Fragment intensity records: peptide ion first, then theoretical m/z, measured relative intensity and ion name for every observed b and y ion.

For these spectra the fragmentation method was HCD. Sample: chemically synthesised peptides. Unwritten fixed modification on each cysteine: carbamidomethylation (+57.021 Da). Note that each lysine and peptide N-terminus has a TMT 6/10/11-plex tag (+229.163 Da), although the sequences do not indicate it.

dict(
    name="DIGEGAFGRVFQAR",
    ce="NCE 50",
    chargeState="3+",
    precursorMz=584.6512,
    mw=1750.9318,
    masses=[175.119, 246.156, 345.197, 374.215, 417.241, 458.281, 515.303, 521.283, 554.804, 566.801, 620.352, 644.345, 647.836, 701.367, 704.378, 772.404, 789.417, 919.472, 976.494, 1051.580],
    heights=[0.780, 0.140, 1.000, 0.120, 0.010, 0.360, 0.630, 0.250, 0.040, 0.090, 0.200, 0.420, 0.020, 0.640, 0.030, 0.210, 0.030, 0.030, 0.030, 0.020],
    annotation=["y1", "y2", "b1", "y3", "y7 2+", "b2", "b3", "y4", "y10 2+", "b9 2+", "y5", "b4", "y12 2+", "b5", "y13 2+", "b6", "b13 2+", "b7", "b8", "y9"]
)

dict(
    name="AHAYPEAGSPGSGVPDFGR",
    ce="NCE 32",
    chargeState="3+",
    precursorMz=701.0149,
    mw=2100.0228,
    masses=[175.119, 255.155, 296.148, 301.207, 336.687, 379.209, 438.266, 449.735, 485.253, 494.746, 509.303, 513.764, 557.280, 591.289, 672.367, 706.344, 715.339, 747.378, 834.410, 891.432, 898.462, 988.485, 1026.521, 1075.517, 1113.553, 1132.538, 1332.618],
    heights=[0.090, 0.050, 0.040, 0.040, 0.200, 0.290, 0.140, 0.230, 0.170, 0.340, 0.400, 0.180, 0.070, 0.470, 1.000, 0.050, 0.100, 0.120, 0.120, 0.190, 0.060, 0.570, 0.050, 0.040, 0.140, 0.110, 0.030],
    annotation=["y1", "b3 2+", "y5 2+", "b1", "b4 2+", "y3", "b2", "b6 2+", "b7 2+", "y10 2+", "b3", "b8 2+", "b9 2+", "y5", "b4", "b13 2+", "y15 2+", "y7", "y8", "y9", "b6", "y10", "b8", "y11", "b9", "y12", "y14"]
)

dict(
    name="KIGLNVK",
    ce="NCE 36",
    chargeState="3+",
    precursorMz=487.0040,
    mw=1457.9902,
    masses=[294.218, 350.760, 376.276, 379.270, 435.812, 475.344, 492.834, 542.368, 587.428, 589.387, 700.512, 702.471, 757.534, 759.493, 872.577, 984.661],
    heights=[0.390, 0.220, 1.000, 0.410, 0.350, 0.270, 0.750, 0.270, 0.090, 0.450, 0.060, 0.140, 0.050, 0.400, 0.280, 0.090],
    annotation=["b1 2+", "b2 2+", "y1", "b3 2+", "b4 2+", "y2", "b5 2+", "b6 2+", "b1", "y3", "b2", "y4", "b3", "y5", "y6", "b5"]
)

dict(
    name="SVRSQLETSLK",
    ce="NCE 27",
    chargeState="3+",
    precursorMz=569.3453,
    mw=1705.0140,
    masses=[286.690, 317.202, 330.206, 339.223, 376.276, 394.235, 450.777, 460.287, 489.360, 515.298, 565.822, 576.392, 609.338, 665.880, 677.440, 806.482],
    heights=[0.200, 0.060, 0.190, 0.080, 0.640, 0.150, 0.090, 0.070, 0.320, 1.000, 0.290, 0.330, 0.230, 0.200, 0.700, 0.190],
    annotation=["b3 2+", "b1", "b4 2+", "y4 2+", "y1", "b5 2+", "b6 2+", "y6 2+", "y2", "b7 2+", "b8 2+", "y3", "b9 2+", "b10 2+", "y4", "y5"]
)

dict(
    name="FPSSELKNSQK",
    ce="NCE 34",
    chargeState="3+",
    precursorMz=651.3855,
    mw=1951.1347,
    masses=[376.276, 377.239, 504.334, 531.837, 561.323, 588.379, 591.366, 624.374, 652.901, 681.395, 696.417, 705.409, 724.911, 739.933, 777.398, 788.459],
    heights=[0.080, 0.480, 0.030, 0.050, 0.020, 0.130, 0.060, 0.080, 0.030, 0.070, 0.050, 0.100, 0.030, 0.040, 0.060, 1.000],
    annotation=["y1", "b1", "y2", "y5 2+", "b3", "y6 2+", "y3", "b7 2+", "y7 2+", "b8 2+", "y8 2+", "y4", "b9 2+", "y9 2+", "b5", "y10 2+"]
)

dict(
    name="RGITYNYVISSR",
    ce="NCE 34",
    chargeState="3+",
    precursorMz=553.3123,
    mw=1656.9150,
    masses=[175.119, 193.639, 222.150, 262.151, 329.216, 349.183, 410.748, 462.267, 467.769, 549.301, 561.336, 598.835, 655.377, 657.424, 698.893, 724.399, 742.409, 820.488, 838.442, 934.531, 1001.505, 1097.594, 1196.662],
    heights=[0.300, 0.030, 0.070, 0.050, 0.090, 0.310, 0.110, 1.000, 0.720, 0.780, 0.600, 0.430, 0.190, 0.050, 0.080, 0.280, 0.070, 0.040, 0.170, 0.130, 0.050, 0.050, 0.030],
    annotation=["y1", "b1 2+", "b2 2+", "y2", "b4 2+", "y3", "b5 2+", "y4", "b6 2+", "b7 2+", "y5", "b8 2+", "b9 2+", "b4", "b10 2+", "y6", "b11 2+", "b5", "y7", "b6", "y8", "b7", "b8"]
)

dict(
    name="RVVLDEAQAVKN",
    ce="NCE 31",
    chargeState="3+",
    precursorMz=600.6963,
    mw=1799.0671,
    masses=[133.061, 193.639, 292.708, 295.197, 330.716, 349.250, 394.745, 406.763, 471.285, 485.340, 490.319, 506.803, 570.832, 584.408, 589.387, 606.351, 655.885, 660.424, 697.492, 788.483, 812.519, 834.514, 859.520, 941.562, 988.562, 1012.599, 1140.657, 1211.695],
    heights=[0.040, 0.010, 0.030, 0.020, 0.020, 0.040, 0.030, 0.960, 0.350, 0.010, 0.590, 0.320, 1.000, 0.010, 0.390, 0.770, 0.200, 0.380, 0.010, 0.080, 0.040, 0.020, 0.040, 0.050, 0.080, 0.070, 0.020, 0.020],
    annotation=["y1", "b1 2+", "b3 2+", "y3 2+", "y4 2+", "b4 2+", "y5 2+", "b5 2+", "b6 2+", "b2", "y2", "b7 2+", "b8 2+", "b3", "y3", "b9 2+", "b10 2+", "y4", "b4", "y5", "b5", "b11 2+", "y6", "b6", "y7", "b7", "b8", "b9"]
)

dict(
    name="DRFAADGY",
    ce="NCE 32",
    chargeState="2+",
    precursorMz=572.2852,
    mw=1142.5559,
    masses=[182.081, 239.103, 345.197, 354.130, 360.206, 395.724, 453.238, 481.748, 790.441, 799.373, 905.468],
    heights=[0.070, 0.060, 0.040, 0.010, 0.020, 0.040, 1.000, 0.060, 0.010, 0.040, 0.020],
    annotation=["y1", "y2", "b1", "y3", "b4 2+", "b5 2+", "b6 2+", "b7 2+", "b5", "y7", "b6"]
)

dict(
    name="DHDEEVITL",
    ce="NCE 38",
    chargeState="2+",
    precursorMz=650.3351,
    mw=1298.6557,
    masses=[132.102, 233.150, 345.197, 363.666, 428.188, 477.722, 482.256, 597.283, 726.326, 855.368, 954.437, 1067.521],
    heights=[0.030, 0.150, 0.040, 0.310, 1.000, 0.170, 0.050, 0.100, 0.070, 0.340, 0.160, 0.020],
    annotation=["y1", "y2", "b1", "b4 2+", "b5 2+", "b6 2+", "b2", "b3", "b4", "b5", "b6", "b7"]
)

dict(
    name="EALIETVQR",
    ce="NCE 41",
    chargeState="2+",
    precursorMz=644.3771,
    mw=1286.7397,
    masses=[175.119, 303.178, 359.213, 402.246, 430.250, 503.294, 543.334, 632.336, 656.418, 745.420, 785.461, 858.504, 886.508, 929.541, 985.577],
    heights=[0.690, 0.110, 0.490, 0.200, 0.620, 0.310, 1.000, 0.100, 0.540, 0.100, 0.540, 0.150, 0.240, 0.230, 0.020],
    annotation=["y1", "y2", "b1", "y3", "b2", "y4", "b3", "y5", "b4", "y6", "b5", "y7", "b6", "y8", "b7"]
)

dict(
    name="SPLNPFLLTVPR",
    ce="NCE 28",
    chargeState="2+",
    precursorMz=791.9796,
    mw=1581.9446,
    masses=[272.172, 317.202, 371.240, 472.288, 527.339, 585.372, 633.882, 641.382, 885.503, 942.577, 998.587, 1056.620, 1111.671, 1266.757, 1311.787],
    heights=[0.170, 1.000, 0.040, 0.060, 0.100, 0.070, 0.110, 0.340, 0.060, 0.330, 0.060, 0.080, 0.040, 0.700, 0.070],
    annotation=["y2", "b1", "y3", "y4", "b3", "y5", "y11 2+", "b4", "b6", "y8", "b7", "y9", "b8", "y11", "b10"]
)

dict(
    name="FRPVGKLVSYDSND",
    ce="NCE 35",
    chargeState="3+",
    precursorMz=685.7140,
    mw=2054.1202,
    masses=[134.045, 248.088, 267.173, 335.120, 377.239, 533.340, 572.374, 628.916, 678.450, 721.966, 803.498, 861.011, 904.527],
    heights=[0.100, 0.600, 0.600, 0.100, 0.200, 0.200, 0.200, 0.500, 0.600, 0.500, 0.100, 1.000, 0.300],
    annotation=["y1", "y2", "b2 2+", "y3", "b1", "b2", "b6 2+", "b7 2+", "b8 2+", "b9 2+", "b10 2+", "b11 2+", "b12 2+"]
)

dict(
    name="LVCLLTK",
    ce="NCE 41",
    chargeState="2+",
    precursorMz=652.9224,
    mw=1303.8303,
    masses=[343.254, 376.276, 442.323, 477.323, 590.407, 602.353, 703.492, 715.437, 828.521, 863.522, 929.569, 962.591],
    heights=[1.000, 0.480, 0.480, 0.600, 0.420, 0.630, 0.240, 0.470, 0.380, 0.480, 0.110, 0.320],
    annotation=["b1", "y1", "b2", "y2", "y3", "b3", "y4", "b4", "b5", "y5", "b6", "y6"]
)